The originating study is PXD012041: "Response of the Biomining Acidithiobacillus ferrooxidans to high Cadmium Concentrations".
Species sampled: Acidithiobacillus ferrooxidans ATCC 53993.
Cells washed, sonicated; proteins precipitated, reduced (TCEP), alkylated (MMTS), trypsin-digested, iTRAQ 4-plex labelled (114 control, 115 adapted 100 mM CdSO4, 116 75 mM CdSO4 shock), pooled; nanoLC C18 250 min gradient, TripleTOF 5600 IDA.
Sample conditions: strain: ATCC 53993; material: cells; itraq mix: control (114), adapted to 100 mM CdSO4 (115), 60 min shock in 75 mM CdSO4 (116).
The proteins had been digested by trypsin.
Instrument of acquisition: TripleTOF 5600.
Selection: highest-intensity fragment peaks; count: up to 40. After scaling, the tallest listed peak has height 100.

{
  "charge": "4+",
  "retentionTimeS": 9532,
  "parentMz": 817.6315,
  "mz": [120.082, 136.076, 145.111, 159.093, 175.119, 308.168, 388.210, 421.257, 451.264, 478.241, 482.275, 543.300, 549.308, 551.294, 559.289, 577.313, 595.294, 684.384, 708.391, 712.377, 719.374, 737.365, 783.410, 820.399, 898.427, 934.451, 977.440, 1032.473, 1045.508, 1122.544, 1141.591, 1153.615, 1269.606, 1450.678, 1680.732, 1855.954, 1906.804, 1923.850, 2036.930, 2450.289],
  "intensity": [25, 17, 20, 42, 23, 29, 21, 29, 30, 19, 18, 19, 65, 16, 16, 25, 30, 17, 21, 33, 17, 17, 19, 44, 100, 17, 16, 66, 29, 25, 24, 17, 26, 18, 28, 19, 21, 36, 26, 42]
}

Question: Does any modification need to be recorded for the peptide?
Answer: Yes: an iTRAQ 4-plex tag on the N-terminus.

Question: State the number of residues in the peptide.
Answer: It has 25 residues.

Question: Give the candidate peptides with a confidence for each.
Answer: {"(+144.10)-YIQYADFWLQDTEFRDPDTGQLMDR": "99%"}

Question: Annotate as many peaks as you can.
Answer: 898.427 (b6), 1032.473 (y9), 549.308 (b3), 820.399 (y7), 159.093 (immonium W), 1923.850 (y16), 712.377 (b4), 308.168 (b1), 421.257 (b2), 1045.508 (b7), 1680.732 (y14), 2036.930 (y17), 120.082 (immonium F), 175.119 (y1), 1906.804 (y16-NH3), 783.410 (b5), 1450.678 (y12), 684.384 (a4), 136.076 (immonium Y)

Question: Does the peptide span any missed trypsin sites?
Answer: Count: 1. Location: after R15.

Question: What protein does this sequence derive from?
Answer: PrkA family serine protein kinase (A4H96_14910, A0A179B7F9), residues 506 to 530 (not unique: other genes encoding it, 1).